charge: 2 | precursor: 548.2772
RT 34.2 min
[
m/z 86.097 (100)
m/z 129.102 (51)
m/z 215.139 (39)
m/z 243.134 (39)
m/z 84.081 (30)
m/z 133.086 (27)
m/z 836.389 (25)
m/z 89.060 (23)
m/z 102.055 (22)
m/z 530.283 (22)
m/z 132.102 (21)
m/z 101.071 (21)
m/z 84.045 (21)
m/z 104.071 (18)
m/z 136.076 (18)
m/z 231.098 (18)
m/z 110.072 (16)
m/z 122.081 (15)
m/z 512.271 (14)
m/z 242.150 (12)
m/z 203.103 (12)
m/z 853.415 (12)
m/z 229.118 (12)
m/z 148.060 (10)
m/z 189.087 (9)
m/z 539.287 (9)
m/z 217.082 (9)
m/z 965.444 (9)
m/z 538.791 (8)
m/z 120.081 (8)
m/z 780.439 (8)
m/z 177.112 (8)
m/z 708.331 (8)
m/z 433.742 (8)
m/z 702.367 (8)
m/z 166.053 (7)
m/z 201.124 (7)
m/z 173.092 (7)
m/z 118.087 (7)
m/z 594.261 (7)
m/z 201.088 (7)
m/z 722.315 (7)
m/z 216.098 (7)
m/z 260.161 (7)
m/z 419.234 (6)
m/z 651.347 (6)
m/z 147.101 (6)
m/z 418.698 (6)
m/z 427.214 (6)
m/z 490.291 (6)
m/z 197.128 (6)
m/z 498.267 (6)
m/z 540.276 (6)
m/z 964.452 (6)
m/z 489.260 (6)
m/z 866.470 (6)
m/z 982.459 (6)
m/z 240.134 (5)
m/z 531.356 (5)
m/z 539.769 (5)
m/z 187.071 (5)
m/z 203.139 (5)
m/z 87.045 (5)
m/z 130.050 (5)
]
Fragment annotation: 132.102 = y1, 260.161 = y2, 853.415 = y7, 427.214 = y7++, 982.459 = y8, 243.134 = b2, 708.331 = b6, 836.389 = b7, 418.698 = b7++, 964.452 = b8, 242.150 = y2-H2O, 215.139 = a2, 84.045 = imm. E-H2O, 86.097 = imm. L/I, 101.071 = imm. Q, 102.055 = imm. E, 110.072 = imm. H
Proposed peptide: LEEQHAQQL
Match confidence: very strong, 98%
Mods: none | Molecular formula: C46H74N14O17 | Theoretical neutral mass: 1094.5356 Da | Mass error: +3.8 ppm | Share of listed intensity explained: 42% | Cleavages seen: 5 of 8 | Organism: Homo sapiens | Order taken from the database: E3-A6

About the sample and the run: The sample was sourced from Homo sapiens. Sample conditions: strain: HMy2.C1R transfected with HLA-B*40:02; material: B lymphoblastoid cells; extract: HLA class I-bound peptides (W6/32 immunoaffinity, acid elution). Digestion enzyme: none used. Instrument and fragmentation method: Q Exactive, HCD.